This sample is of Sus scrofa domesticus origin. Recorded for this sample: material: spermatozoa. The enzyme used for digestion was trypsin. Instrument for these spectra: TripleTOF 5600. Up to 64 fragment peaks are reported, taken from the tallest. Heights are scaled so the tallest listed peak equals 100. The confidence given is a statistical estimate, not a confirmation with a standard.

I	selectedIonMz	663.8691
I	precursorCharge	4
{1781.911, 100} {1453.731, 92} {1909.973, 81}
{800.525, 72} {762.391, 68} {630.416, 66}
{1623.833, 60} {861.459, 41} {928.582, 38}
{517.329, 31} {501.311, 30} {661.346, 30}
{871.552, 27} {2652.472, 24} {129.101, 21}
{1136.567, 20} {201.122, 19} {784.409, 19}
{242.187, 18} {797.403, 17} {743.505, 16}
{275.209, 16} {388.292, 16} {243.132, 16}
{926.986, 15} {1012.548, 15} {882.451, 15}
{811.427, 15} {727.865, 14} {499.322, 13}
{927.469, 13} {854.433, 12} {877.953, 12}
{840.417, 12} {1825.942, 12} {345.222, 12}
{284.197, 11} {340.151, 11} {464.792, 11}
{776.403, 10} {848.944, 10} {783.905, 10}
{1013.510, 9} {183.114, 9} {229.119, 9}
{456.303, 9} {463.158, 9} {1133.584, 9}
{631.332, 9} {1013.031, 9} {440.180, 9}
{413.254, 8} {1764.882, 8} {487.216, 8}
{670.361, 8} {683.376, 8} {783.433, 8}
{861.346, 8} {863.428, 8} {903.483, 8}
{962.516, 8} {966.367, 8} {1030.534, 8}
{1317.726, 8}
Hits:
- IVSRPEELREEDIGTGAGLLEIKK	0.98
Chemical formula: C115H198N32O39
Mass error: -0.8 ppm
Share of listed intensity explained: 65%
Observed mass: 2651.447 Da
What each peak is:
- y2, 275.209
- y3, 388.292
- y4, 517.329
- y5, 630.416
- y6, 743.505
- y7, 800.525
- y8, 871.552
- y9, 928.582
- y9++, 464.792
- b7, 811.427
- b12, 1453.731
- b13++, 783.905
- b14, 1623.833
- b16, 1781.911
- b17++, 926.986
- b18, 1909.973
- y1-H2O, 129.101
- y4-H2O, 499.322
- b11-NH3++, 661.346
- b15-NH3++, 854.433
- b16-NH3, 1764.882
- b16-H2O++, 882.451
- a7, 783.433
- precursor, 2652.472
- internal DI-CO, 201.122
- internal DI, 229.119
- internal IK, 242.187
- internal EL, 243.132
- internal GLL, 284.197